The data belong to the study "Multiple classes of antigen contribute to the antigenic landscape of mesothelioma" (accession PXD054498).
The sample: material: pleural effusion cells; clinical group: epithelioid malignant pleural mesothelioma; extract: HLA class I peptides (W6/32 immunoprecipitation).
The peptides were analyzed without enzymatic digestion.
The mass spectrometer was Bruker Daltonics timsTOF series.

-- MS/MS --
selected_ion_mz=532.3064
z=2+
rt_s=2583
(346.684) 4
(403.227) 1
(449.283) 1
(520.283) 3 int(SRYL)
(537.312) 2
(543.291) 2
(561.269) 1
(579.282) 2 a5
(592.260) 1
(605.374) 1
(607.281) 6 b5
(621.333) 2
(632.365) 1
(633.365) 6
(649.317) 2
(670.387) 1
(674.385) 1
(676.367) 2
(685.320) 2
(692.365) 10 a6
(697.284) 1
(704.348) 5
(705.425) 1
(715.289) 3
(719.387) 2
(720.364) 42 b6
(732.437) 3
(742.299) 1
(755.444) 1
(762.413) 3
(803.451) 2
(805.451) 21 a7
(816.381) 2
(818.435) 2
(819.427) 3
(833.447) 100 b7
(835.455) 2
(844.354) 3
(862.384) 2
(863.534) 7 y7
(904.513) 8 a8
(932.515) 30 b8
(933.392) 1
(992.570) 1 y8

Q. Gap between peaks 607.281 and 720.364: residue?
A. The gap comes to 113.083. The residue that fits is leucine or isoleucine (L/I), residue mass 113.084.

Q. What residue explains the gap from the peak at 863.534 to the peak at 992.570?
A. Measured gap 129.036 versus residue mass 129.043: a match to glutamate (E).

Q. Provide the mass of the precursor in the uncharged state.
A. The calculation (m/z − 1.00728) × 2 returns 1062.598 Da.

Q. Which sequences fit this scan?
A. {"AESRYLLVL": "99%"}

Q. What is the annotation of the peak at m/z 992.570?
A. m/z 992.570 is assigned as y8, that is, the last 8 residues (ESRYLLVL), charge 1+.